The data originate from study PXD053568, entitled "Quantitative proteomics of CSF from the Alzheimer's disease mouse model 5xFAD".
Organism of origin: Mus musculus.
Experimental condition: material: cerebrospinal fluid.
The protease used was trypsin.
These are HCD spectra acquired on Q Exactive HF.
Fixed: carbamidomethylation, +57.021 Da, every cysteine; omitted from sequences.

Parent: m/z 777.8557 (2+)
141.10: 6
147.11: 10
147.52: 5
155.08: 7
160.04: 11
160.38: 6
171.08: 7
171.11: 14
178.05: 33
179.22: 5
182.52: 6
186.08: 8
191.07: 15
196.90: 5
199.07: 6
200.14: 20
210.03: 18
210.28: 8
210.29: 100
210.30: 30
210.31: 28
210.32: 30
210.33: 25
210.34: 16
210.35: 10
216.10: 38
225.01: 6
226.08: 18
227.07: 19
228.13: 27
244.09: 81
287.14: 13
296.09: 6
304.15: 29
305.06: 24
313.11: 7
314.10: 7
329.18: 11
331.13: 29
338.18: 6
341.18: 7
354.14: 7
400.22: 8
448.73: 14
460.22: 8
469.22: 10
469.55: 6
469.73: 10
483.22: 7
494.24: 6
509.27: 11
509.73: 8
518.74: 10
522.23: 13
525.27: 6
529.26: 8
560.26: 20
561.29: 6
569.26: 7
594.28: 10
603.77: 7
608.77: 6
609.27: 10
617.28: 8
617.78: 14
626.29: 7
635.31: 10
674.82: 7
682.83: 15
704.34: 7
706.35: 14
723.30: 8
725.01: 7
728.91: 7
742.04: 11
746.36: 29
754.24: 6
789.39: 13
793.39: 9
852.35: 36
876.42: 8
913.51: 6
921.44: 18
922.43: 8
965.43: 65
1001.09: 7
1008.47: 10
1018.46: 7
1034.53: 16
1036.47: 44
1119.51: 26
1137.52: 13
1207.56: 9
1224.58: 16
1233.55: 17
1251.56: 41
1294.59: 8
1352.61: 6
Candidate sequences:
1) DQSPASHEIATNLGD (prob. 0.99)
Mods: none
Molecular formula: C63H99N19O27
Monoisotopic mass: 1553.6958 Da
Error: +0.7 ppm
Bond coverage: 9 of 14
Observed mass: 1553.697 Da
Peptide ends: one end was not made by the enzyme
Order not fixed by the main ion series: D1-Q2, P4-H7, G14-D15
What each peak is: 244.09 b2 | 965.43 b9 | 1036.47 b10 | 1251.56 b12 | 216.10 a2 | 852.35 b8 | 331.13 b3 | 304.15 y3 | 228.13 int NL | 1119.51 b11-H2O | 560.26 b11-H2O++ | 200.14 int NL-CO | 227.07 b2-NH3 | 226.08 b2-H2O | 1233.55 b12-H2O | 1224.58 y12 | 191.07 y2 | 682.83 b13++ | 171.11 int LG | 522.23 int PASHE | 1137.52 b11 | 287.14 int ATN | 329.18 int TNL | 1008.47 a10 | 518.74 b10++ | 635.31 int PASHEI | 1207.56 y12-NH3 | 723.30 b7 | 1294.59 y13-NH3 | 617.28 b12-H2O++ | 509.73 b10-H2O++ | 400.22 int IATN | 1018.46 b10-H2O | 626.29 b12++ | 483.22 b9++ | 314.10 b3-NH3 | 569.26 b11++ | 313.11 b3-H2O | 354.14 int SHE